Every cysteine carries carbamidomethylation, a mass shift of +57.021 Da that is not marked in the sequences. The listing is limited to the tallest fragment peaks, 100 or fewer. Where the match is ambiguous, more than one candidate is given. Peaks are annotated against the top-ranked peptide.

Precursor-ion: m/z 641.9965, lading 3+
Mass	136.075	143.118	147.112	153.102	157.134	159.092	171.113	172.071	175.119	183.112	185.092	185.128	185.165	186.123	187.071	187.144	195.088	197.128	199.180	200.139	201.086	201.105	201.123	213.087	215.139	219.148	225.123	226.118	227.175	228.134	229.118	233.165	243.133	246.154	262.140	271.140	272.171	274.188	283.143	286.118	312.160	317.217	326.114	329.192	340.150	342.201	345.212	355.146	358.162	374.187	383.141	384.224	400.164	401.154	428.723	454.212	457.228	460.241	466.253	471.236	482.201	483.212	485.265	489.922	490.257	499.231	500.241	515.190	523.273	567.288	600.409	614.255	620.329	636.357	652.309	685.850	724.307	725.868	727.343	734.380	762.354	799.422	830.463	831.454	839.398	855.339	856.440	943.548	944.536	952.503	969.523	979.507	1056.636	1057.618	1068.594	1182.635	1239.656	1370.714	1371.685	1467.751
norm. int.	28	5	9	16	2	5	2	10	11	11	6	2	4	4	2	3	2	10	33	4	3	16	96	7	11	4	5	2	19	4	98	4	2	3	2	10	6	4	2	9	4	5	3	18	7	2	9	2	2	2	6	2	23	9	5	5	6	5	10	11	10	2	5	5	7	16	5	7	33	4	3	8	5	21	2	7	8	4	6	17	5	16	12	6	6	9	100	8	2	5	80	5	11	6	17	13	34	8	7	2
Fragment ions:
175.119: y1
272.171: y2
329.192: y3
466.253: y4
523.273: y5
262.140: y5(2+)
636.357: y6
799.422: y7
856.440: y8
428.723: y8(2+)
969.523: y9
485.265: y9(2+)
1068.594: y10
1182.635: y11
1239.656: y12
620.329: y12(2+)
685.850: y13(2+)
1467.751: y14
734.380: y14(2+)
229.118: b2
342.201: b3
457.228: b4
952.503: y9-NH3
725.868: y14-NH3(2+)
201.123: a2
143.118: internal-LG-CO
171.113: internal-LG
172.071: internal-GN
185.092: internal-DP-CO
195.088: internal-GH
213.087: internal-DP
215.139: internal-EI-CO
225.123: internal-EI-H2O
243.133: internal-EI
271.140: internal-GNV
340.150: internal-EID-H2O
358.162: internal-EID
384.224: internal-GNVL
400.164: internal-PMGN
471.236: internal-YIGH
499.231: internal-PMGNV
136.075: imm Y
Best hit: VEIDPMGNVLGYIGHGPR
Match probability: 99%
Mods: none | Chemical formula: C85H134N24O25S | Calculated monoisotopic mass: 1922.9673 Da | Cleavages seen: 16 of 17 | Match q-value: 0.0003 | Residues whose order the peaks leave open: V1-E2

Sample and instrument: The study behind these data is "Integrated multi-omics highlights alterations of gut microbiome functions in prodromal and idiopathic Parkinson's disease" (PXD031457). Recorded for this sample: organism: human gut metagenome; material: feces. Enzyme used for proteolysis: trypsin. Mass spectrometer used: Q Exactive HF.